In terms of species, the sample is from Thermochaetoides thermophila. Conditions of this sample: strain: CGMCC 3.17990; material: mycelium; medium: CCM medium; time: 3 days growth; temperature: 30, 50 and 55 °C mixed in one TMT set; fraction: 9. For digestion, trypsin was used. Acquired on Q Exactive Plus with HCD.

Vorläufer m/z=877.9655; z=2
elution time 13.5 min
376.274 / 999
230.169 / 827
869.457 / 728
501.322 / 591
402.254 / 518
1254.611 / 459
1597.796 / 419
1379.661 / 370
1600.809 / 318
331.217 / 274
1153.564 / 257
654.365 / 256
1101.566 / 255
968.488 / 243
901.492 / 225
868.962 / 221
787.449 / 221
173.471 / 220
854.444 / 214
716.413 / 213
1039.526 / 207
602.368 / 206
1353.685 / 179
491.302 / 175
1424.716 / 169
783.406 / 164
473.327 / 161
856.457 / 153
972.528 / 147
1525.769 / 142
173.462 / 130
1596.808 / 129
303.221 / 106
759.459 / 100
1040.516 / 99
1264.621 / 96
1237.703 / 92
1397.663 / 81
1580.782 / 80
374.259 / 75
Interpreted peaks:
376.274	y1
491.302	y2
654.365	y3
783.406	y4
854.444	y5
968.488	y6
1039.526	y7
1153.564	y8
1254.611	y9
1353.685	y10
1424.716	y11
331.217	b1
402.254	b2
501.322	b3
602.368	b4
716.413	b5
787.449	b6
901.492	b7
972.528	b8
1101.566	b9
1379.661	b11
303.221	a1
374.259	a2
473.327	a3
868.962	precursor-H2O 2+
869.457	precursor-NH3 2+
230.169	intact tag
Possible identities:
* (+229.16)-TAVTNANAEYDK(+229.16) (confidence 99%)
Formula: C70[13C]8H125N17[15N]2O26
Monoisotopic mass: 1753.9252 Da
Error: -5.0 ppm
Explained intensity: 80%
Cleavages seen: 11 of 11
Neutral mass: 1753.916 Da
Residues the ladder does not order: none